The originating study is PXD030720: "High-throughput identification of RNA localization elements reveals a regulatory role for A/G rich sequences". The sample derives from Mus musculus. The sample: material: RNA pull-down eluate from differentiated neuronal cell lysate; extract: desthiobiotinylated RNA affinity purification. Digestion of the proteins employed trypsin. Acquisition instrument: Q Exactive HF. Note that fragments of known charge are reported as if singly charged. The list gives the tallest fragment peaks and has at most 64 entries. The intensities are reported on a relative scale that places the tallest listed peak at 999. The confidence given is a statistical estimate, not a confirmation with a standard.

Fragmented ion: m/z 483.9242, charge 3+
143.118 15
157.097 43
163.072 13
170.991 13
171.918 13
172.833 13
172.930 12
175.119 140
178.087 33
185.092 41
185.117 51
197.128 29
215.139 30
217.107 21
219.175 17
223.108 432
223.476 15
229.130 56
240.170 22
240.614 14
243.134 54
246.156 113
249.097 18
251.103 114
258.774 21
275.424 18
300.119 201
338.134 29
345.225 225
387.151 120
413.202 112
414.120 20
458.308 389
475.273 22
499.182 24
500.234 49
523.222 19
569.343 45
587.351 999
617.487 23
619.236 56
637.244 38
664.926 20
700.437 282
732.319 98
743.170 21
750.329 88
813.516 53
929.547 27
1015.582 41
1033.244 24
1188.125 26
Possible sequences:
1. SYSPSDLIELVAR | 99%
Elemental formula: C64H104N16O22
Precursor mass error: -0.2 ppm
Share of listed intensity explained: 86%
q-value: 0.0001
Observed mass: 1448.751 Da
Order not fixed by the main ion series: S1-Y2, S5-D6
Matched peaks:
y1 +R 175.12
y2 +A 246.16
y3 +V 345.23
y4 +L 458.31
y5 +E 587.35
y6 +I 700.44
y7 +L 813.52
y9 +SD 1015.58
b2 +SY 251.10
b3 +S 338.13
b6 +PSD 637.24
b7 +L 750.33
y2-17 229.13
y5-18 569.34
b6-18 619.24
b7-18 732.32
a2 223.11
internal SP-28 157.10
internal SP 185.09
internal IE-28 215.14
internal IE 243.13
internal PSD 300.12
internal SPSD 387.15
internal PSDL 413.20